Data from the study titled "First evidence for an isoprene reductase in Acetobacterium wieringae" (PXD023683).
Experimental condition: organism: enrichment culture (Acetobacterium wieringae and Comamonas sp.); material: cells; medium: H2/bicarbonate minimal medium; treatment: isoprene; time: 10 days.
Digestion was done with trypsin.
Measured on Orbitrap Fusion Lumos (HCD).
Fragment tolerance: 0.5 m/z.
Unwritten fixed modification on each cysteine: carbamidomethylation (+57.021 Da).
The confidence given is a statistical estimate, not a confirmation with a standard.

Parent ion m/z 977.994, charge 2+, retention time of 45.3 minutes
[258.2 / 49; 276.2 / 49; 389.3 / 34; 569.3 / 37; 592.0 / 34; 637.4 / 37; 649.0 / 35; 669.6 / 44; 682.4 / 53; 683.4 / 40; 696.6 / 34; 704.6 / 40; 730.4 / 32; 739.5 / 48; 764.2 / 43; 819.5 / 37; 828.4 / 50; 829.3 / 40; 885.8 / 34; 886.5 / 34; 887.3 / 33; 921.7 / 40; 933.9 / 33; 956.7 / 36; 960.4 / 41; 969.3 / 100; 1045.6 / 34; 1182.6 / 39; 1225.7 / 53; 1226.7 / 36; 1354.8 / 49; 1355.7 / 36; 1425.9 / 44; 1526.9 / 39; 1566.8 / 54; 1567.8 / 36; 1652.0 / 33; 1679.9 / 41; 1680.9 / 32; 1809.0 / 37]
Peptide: IADETAESLTEILSAIEK and a sodium ion in place of a proton (+21.982 Da), position not fixed by the fragments - fairly confident
Marked peaks: 276.2 = y2, 389.3 = y3, 1225.7 = y11, 1354.8 = y12, 1425.9 = y13, 1526.9 = y14, 764.2 = y14 2+, 828.4 = y15 2+, 921.7 = y17 2+, 730.4 = b7, 1182.6 = b11, 1566.8 = b15, 1679.9 = b16, 1809.0 = b17, 969.3 = p-H2O 2+, 1226.7 = y11 iso1, 1355.7 = y12 iso1, 1567.8 = b15 iso1, 1680.9 = b16 iso1